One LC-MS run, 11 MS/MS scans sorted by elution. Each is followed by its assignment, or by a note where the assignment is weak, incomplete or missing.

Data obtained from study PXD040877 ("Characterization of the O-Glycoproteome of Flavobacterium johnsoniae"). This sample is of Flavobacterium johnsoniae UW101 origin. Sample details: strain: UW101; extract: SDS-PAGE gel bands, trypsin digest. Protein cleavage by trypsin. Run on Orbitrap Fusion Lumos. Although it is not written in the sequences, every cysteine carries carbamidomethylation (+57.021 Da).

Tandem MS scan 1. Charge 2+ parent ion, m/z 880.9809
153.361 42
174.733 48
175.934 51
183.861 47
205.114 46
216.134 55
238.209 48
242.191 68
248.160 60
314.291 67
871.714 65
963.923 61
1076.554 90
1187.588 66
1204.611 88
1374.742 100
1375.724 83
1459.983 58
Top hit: SKAVAVQNTNTAEVVTK picked at isotope +1 (0.90)
Modified residues: none
Explained intensity: 31%
Protein's organism: Flavobacterium johnsoniae
Precursor neutral mass: 1759.947 Da (M+1 peak)
Assignments:
* 248.160 = y2
* 1076.554 = y10
* 1204.611 = y11
* 216.134 = b2
* 1187.588 = y11-NH3

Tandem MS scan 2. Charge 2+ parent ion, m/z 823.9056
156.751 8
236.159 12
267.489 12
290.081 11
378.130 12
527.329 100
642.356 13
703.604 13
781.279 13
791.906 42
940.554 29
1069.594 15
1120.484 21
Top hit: TEM(ox)AEEGKLDPVVGR (0.90)
Modified residues: oxidation on M3
Explained intensity: 77%
Protein's organism: Flavobacterium johnsoniae
Precursor neutral mass: 1645.797 Da
Assignments:
* 527.329 = y5
* 642.356 = y6
* 940.554 = y9
* 1069.594 = y10
* 378.130 = b3
* 1120.484 = b10
* 791.906 = precursor-CH4SO^2

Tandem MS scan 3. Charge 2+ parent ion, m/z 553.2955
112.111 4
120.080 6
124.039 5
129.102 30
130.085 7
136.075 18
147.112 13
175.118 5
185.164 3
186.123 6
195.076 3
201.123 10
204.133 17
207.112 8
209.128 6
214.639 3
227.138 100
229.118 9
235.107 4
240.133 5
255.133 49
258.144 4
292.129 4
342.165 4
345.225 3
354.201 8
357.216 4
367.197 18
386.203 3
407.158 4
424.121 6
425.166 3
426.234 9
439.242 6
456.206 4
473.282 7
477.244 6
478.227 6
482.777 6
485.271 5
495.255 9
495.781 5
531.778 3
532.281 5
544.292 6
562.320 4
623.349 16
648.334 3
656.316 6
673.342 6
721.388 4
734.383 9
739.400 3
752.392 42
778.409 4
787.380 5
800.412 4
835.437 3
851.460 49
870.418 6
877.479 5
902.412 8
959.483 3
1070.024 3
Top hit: (+26)-DLVEKQYGK (0.85) / something else (0.15)
Modified residues: an acetaldehyde adduct on the N-terminus
Explained intensity: 75%
Protein's organism: Flavobacterium johnsoniae
Precursor neutral mass: 1104.576 Da
Assignments:
* 147.112 = y1
* 204.133 = y2
* 367.197 = y3
* 495.255 = y4
* 623.349 = y5
* 752.392 = y6
* 851.460 = y7
* 426.234 = y7^2
* 482.777 = y8^2
* 255.133 = b2
* 354.201 = b3
* 739.400 = b6
* 959.483 = b8
* 129.102 = y1-H2O
* 130.085 = y1-NH3
* 186.123 = y2-H2O
* 477.244 = y4-H2O
* 478.227 = y4-NH3
* 734.383 = y6-H2O
* 721.388 = b6-H2O
* 227.138 = a2
* 544.292 = precursor-H2O^2
* 201.123 = internal VE-CO
* 229.118 = internal VE
* 240.133 = internal EK-H2O
* 258.144 = internal EK
* 292.129 = internal QY
* 357.216 = internal VEK
* 386.203 = internal EKQ
* 485.271 = internal VEKQ
* 136.075 = Y immonium

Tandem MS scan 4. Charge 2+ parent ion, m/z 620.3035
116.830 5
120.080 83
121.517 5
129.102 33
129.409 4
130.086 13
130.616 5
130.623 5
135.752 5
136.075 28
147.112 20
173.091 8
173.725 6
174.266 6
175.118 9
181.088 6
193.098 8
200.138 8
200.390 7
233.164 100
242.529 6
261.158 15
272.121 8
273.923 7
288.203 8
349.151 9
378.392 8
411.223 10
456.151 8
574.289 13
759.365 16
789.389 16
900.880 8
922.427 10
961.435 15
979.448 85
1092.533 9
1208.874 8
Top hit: (+26)-IKM(ox)ENTYGNK (0.35) / something else (0.65)
Precursor neutral mass: 1238.592 Da
Assignments:
* 147.112 = y1
* 759.365 = b6
* 922.427 = b7
* 979.448 = b8
* 129.102 = y1-H2O
* 130.086 = y1-NH3
* 961.435 = b8-H2O
* 136.075 = Y immonium

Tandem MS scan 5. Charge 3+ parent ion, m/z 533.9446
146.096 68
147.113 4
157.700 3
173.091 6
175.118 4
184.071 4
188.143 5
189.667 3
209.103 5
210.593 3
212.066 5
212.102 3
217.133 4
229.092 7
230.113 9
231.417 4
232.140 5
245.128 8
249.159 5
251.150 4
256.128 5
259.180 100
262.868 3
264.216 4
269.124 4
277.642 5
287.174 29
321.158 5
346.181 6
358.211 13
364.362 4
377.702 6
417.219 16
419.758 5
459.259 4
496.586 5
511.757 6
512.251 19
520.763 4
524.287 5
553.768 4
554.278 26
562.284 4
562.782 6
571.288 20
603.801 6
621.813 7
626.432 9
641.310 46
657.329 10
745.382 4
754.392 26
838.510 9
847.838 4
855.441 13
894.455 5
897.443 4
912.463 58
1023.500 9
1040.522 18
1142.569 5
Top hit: (+26)-IFATTQGTLSHANGR (0.90)
Modified residues: an acetaldehyde adduct on the N-terminus
Explained intensity: 70%
Protein's organism: Flavobacterium johnsoniae
Precursor neutral mass: 1598.812 Da
Assignments:
* 175.118 = y1
* 232.140 = y2
* 346.181 = y3
* 417.219 = y4
* 554.278 = y5
* 277.642 = y5^2
* 641.310 = y6
* 321.158 = y6^2
* 754.392 = y7
* 377.702 = y7^2
* 855.441 = y8
* 912.463 = y9
* 1040.522 = y10
* 520.763 = y10^2
* 571.288 = y11^2
* 621.813 = y12^2
* 657.329 = y13^2
* 287.174 = b2
* 358.211 = b3
* 459.259 = b4
* 745.382 = b7
* 894.455 = y9-H2O
* 1023.500 = y10-NH3
* 511.757 = y10-H2O^2
* 512.251 = y10-NH3^2
* 562.284 = y11-H2O^2
* 259.180 = a2
* 173.091 = internal AT
* 209.103 = internal HA
* 212.102 = internal TQ-H2O
* 230.113 = internal TQ

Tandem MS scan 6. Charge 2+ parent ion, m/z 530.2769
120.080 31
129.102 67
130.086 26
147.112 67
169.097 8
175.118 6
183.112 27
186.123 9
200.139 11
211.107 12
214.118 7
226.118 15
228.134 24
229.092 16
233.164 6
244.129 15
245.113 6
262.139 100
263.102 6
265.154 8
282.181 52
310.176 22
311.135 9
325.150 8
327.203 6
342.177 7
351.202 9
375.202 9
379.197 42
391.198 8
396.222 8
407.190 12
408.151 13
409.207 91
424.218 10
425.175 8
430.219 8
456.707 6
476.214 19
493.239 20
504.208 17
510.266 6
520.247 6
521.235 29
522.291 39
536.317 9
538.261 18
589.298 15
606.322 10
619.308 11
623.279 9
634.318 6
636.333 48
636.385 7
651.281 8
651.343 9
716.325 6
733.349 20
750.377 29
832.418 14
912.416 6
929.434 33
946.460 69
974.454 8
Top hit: LNVN(-nh3)NLFDK (0.70) / something else (0.30)
Precursor neutral mass: 1058.539 Da
Assignments:
* 147.112 = y1
* 262.139 = y2
* 409.207 = y3
* 522.291 = y4
* 636.333 = y5
* 733.349 = y6
* 832.418 = y7
* 946.460 = y8
* 228.134 = b2
* 327.203 = b3
* 424.218 = b4
* 538.261 = b5
* 651.343 = b6
* 129.102 = y1-H2O
* 130.086 = y1-NH3
* 244.129 = y2-H2O
* 245.113 = y2-NH3
* 391.198 = y3-H2O
* 619.308 = y5-NH3
* 716.325 = y6-NH3
* 929.434 = y8-NH3
* 211.107 = b2-NH3
* 310.176 = b3-NH3
* 407.190 = b4-NH3
* 520.247 = b5-H2O
* 521.235 = b5-NH3
* 634.318 = b6-NH3
* 200.139 = a2
* 396.222 = a4
* 510.266 = a5
* 186.123 = internal NV-CO
* 214.118 = internal NV
* 263.102 = internal FD
* 311.135 = internal NVN(-nh3)
* 325.150 = internal N(-nh3)NL
* 375.202 = internal NLF
* 425.175 = internal NVN(-nh3)N
* 120.080 = F immonium

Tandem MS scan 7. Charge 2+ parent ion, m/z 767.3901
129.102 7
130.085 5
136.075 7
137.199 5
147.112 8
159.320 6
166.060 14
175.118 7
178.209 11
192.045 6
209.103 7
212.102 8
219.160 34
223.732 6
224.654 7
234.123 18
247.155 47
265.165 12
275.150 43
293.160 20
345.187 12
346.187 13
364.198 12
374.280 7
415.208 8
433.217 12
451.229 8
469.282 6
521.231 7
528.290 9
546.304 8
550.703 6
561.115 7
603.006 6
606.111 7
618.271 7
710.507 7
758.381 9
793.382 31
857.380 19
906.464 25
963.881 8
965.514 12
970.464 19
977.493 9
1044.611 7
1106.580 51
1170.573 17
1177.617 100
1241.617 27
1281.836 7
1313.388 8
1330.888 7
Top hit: (ac)-IHASILGLYDSM(ox)R (0.85) / something else (0.15)
Modified residues: acetylation on the N-terminus and oxidation on M12
Explained intensity: 58%
Protein's organism: Flavobacterium johnsoniae
Precursor neutral mass: 1532.766 Da
Assignments:
* 175.118 = y1
* 857.380 = y7
* 970.464 = y8
* 1170.573 = y10
* 1241.617 = y11
* 293.160 = b2
* 364.198 = b3
* 451.229 = b4
* 345.187 = y3-CH4SO
* 793.382 = y7-CH4SO
* 906.464 = y8-CH4SO
* 1106.580 = y10-CH4SO
* 1177.617 = y11-CH4SO
* 275.150 = b2-H2O
* 346.187 = b3-H2O
* 433.217 = b4-H2O
* 546.304 = b5-H2O
* 265.165 = a2
* 758.381 = precursor-H2O^2
* 136.075 = Y immonium

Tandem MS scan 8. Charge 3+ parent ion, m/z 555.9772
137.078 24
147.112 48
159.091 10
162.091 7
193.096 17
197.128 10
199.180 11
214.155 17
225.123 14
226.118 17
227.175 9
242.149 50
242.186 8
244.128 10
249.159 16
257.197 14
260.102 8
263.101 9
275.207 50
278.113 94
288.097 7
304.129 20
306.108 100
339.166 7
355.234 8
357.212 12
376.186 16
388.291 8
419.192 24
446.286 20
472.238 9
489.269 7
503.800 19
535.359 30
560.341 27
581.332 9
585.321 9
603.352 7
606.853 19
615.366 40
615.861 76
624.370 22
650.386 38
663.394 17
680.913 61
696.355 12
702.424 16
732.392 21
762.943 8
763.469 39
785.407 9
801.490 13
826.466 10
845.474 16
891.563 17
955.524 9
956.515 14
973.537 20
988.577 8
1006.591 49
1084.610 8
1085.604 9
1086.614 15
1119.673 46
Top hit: (fo)-GGYLQIDKLDFIKK (0.80) / something else (0.20)
Precursor neutral mass: 1664.910 Da
Assignments:
* 147.112 = y1
* 275.207 = y2
* 388.291 = y3
* 535.359 = y4
* 650.386 = y5
* 763.469 = y6
* 891.563 = y7
* 446.286 = y7^2
* 1006.591 = y8
* 503.800 = y8^2
* 1119.673 = y9
* 560.341 = y9^2
* 624.370 = y10^2
* 680.913 = y11^2
* 306.108 = b3
* 419.192 = b4
* 257.197 = y2-H2O
* 988.577 = y8-H2O
* 615.366 = y10-H2O^2
* 615.861 = y10-NH3^2
* 288.097 = b3-H2O
* 278.113 = a3
* 214.155 = internal LQ-CO
* 242.149 = internal LQ
* 242.186 = internal KL
* 244.128 = internal DK
* 263.101 = internal DF
* 355.234 = internal LQI
* 357.212 = internal IDK
* 376.186 = internal LDF
* 472.238 = internal DKLD
* 489.269 = internal LDFI

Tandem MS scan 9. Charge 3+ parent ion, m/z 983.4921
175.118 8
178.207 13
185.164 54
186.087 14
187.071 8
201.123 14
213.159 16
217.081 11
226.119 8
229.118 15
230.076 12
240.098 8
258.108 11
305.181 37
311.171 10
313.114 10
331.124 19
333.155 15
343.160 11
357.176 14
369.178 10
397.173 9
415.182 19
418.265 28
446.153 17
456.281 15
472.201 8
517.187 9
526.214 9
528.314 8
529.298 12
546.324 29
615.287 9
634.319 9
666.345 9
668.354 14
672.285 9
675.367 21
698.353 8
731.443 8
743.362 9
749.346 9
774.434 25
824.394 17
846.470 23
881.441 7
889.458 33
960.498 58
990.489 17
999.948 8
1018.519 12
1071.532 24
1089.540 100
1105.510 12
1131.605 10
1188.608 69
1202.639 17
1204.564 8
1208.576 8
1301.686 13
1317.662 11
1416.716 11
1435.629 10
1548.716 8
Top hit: LVKDKFDN(deam)GLADTNDLVEADVEQLSAK (0.95)
Modified residues: deamidation on N8
Explained intensity: 76%
Protein's organism: Flavobacterium johnsoniae
Precursor neutral mass: 2947.454 Da
Assignments:
* 305.181 = y3
* 418.265 = y4
* 546.324 = y5
* 675.367 = y6
* 774.434 = y7
* 889.458 = y8
* 960.498 = y9
* 1089.540 = y10
* 1188.608 = y11
* 1301.686 = y12
* 1416.716 = y13
* 213.159 = b2
* 456.281 = b4
* 731.443 = b6
* 846.470 = b7
* 1018.519 = b9
* 1131.605 = b10
* 1202.639 = b11
* 1317.662 = b12
* 824.394 = b15^2
* 201.123 = y2-NH3
* 528.314 = y5-H2O
* 529.298 = y5-NH3
* 1071.532 = y10-H2O
* 185.164 = a2
* 187.071 = internal AD
* 217.081 = internal DT
* 229.118 = internal DL
* 230.076 = internal ND
* 240.098 = internal EQ-H2O
* 258.108 = internal EQ
* 313.114 = internal DTN-H2O
* 331.124 = internal DTN
* 343.160 = internal NDL
* 357.176 = internal VEQ
* 415.182 = internal VEAD
* 446.153 = internal DTND
* 472.201 = internal DVEQ

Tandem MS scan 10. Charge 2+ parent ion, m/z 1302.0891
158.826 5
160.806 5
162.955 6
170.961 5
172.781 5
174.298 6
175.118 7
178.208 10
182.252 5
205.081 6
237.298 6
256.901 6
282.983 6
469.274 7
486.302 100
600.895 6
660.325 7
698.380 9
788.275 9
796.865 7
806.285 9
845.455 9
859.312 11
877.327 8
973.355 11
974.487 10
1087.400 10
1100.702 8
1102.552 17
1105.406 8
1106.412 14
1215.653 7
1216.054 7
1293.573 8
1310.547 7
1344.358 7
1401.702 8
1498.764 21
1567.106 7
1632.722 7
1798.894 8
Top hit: TGMGDGQHANNPWLQEFPDPITR + a sodium ion in place of a proton (+21.982 Da) (site open) (0.90)
Protein's organism: Flavobacterium johnsoniae
Precursor neutral mass: 2602.164 Da
Assignments:
* 175.118 = y1
* 486.302 = y4
* 698.380 = y6
* 845.455 = y7
* 974.487 = y8
* 1102.552 = y9
* 1401.702 = y11
* 1498.764 = y12
* 806.285 = b8
* 877.327 = b9
* 1105.406 = b11
* 469.274 = y4-NH3
* 788.275 = b8-H2O
* 859.312 = b9-H2O
* 973.355 = b10-H2O
* 1087.400 = b11-H2O
* 1293.573 = precursor-NH3^2

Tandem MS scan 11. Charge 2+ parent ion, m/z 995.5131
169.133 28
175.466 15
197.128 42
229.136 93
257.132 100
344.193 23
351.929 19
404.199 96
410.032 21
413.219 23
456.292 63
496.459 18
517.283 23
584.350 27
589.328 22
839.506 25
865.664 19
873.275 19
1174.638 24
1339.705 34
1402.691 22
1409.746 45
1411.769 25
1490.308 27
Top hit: (+26)-VMFIATSNNM(ox)AAIQPALR (0.40) / something else (0.60)
Precursor neutral mass: 1989.012 Da
Assignments:
* 456.292 = y4
* 584.350 = y5
* 839.506 = y8
* 257.132 = b2
* 404.199 = b3
* 517.283 = b4
* 1409.746 = y14-CH4SO
* 229.136 = a2